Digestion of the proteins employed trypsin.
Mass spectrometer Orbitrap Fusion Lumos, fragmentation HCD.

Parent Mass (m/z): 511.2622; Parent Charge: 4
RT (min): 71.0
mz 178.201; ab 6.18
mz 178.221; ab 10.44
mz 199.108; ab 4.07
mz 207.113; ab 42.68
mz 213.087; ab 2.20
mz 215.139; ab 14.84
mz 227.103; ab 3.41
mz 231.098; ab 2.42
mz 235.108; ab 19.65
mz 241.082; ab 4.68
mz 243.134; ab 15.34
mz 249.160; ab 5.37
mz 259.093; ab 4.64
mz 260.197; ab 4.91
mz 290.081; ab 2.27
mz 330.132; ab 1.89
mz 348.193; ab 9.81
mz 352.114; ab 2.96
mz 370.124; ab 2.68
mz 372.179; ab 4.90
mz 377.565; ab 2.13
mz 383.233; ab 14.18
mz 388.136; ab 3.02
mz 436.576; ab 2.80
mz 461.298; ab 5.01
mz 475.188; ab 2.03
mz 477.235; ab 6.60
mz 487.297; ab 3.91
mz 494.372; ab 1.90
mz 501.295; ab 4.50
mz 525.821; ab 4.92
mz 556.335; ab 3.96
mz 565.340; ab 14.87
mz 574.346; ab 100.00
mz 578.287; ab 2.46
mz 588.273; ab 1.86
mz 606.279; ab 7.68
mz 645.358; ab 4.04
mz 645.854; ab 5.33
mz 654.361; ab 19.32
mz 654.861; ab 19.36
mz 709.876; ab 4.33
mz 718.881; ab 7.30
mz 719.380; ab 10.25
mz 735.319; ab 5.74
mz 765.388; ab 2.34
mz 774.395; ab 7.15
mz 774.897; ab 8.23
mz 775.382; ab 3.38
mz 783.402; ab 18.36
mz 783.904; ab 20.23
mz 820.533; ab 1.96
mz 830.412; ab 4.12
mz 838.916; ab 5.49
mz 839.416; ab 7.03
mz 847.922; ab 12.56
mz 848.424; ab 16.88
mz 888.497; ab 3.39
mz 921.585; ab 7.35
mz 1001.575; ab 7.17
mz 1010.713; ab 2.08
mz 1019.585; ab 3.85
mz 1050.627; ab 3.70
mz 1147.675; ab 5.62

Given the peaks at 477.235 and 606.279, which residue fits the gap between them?
Gap of 129.044 observed, consistent with residue mass 129.043 for glutamate (E).

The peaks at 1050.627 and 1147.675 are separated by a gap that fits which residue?
That is a gap of 97.048, so it matches proline (P) (residue mass 97.053).

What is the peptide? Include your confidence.
AYLEEEC[+57.0215]PETLRKYLK, 99%

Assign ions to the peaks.
y2+ (260.197); y6+ (820.533); y7+ (921.585); y7++ (461.298); y8+ (1050.627); y8++ (525.821); y9+ (1147.675); y9++ (574.346); y9+++ (383.233); y10++ (654.361); y10+++ (436.576); y11++ (718.881); y12++ (783.402); y13++ (847.922); b2+ (235.108); b3+ (348.193); b4+ (477.235); b5+ (606.279); b6+ (735.319); y9-H2O++ (565.340); y10-H2O++ (645.358); y10-NH3++ (645.854); y11-H2O++ (709.876); y12-H2O++ (774.395); y12-NH3++ (774.897); y13-H2O++ (838.916); y13-NH3++ (839.416); b5-H2O+ (588.273); a2+ (207.113); int PE-CO (199.108); int ET-H2O (213.087); int TL (215.139); int PE (227.103); int ET (231.098); int EE-H2O (241.082); int LE (243.134); int EE (259.093); int EC[+57.0215] (290.081); int EEE-H2O (370.124); int LEE (372.179); int EEE (388.136); y10++ isotope (654.861); y11++ isotope (719.380); y12++ isotope (783.904); y13++ isotope (848.424)

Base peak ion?
m/z 574.346: y9++, the last 9 residues (PETLRKYLK), charge 2+.